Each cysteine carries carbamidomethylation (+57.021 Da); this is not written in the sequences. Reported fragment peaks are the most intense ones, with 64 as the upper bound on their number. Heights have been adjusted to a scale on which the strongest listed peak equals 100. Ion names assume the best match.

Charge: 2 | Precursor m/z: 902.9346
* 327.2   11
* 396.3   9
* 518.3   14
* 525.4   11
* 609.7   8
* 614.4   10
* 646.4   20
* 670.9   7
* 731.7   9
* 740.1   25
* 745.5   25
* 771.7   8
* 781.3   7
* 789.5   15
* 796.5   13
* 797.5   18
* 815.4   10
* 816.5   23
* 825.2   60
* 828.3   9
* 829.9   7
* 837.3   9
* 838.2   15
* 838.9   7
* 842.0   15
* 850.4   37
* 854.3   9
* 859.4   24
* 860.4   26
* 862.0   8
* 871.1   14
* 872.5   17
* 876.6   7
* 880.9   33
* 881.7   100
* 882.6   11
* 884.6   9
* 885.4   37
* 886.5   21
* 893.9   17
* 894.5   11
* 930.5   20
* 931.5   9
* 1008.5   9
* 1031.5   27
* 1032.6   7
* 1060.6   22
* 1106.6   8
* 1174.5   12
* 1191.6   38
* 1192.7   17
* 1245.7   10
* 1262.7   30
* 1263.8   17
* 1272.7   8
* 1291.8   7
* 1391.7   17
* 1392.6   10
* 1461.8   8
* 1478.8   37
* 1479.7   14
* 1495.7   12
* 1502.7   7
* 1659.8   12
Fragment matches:
518.3,y4
646.4,y5 +Q
745.5,y6 +V
816.5,y7 +A
930.5,y8 +N
1031.5,y9 +T
1191.6,y10 +C
1262.7,y11 +A
1391.7,y12 +E
1478.8,y13 +S
740.1,y13^2
789.5,y14^2 +V
825.2,y15^2 +A
327.2,b3 +(+43.01)-IAV
614.4,b6 +SEA
1060.6,b10
1495.7,b14
829.9,b15^2 +Y
1461.8,y13-17
396.3,b4-18
525.4,b5-18
893.9,parent-18^2
931.5,y8 iso1
1192.7,y10 iso1
1263.8,y11 iso1
1392.6,y12 iso1
1479.7,y13 iso1
Likeliest peptide: (+43.01)-IAVSEACTNAVQHAYK [strong]
Modified residues: carbamylation on the N-terminus; Molecular formula: C76H121N23O26S; Mass error: -1.5 ppm; Intensity explained: 48%; Cleavages seen: 14 of 15; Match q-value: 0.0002; Precursor neutral mass: 1803.855 Da; Residues the ladder does not order: H13-A14

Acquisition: The sample is from Bacillus subtilis subsp. subtilis str. 168. Sample details: strain: 168 trp+; material: cells; extract: Lys-C digest; method: LTQ Orbitrap Elite, CID. Fragmentation | CID. Fragment masses are of low resolution, good to about 0.5 m/z.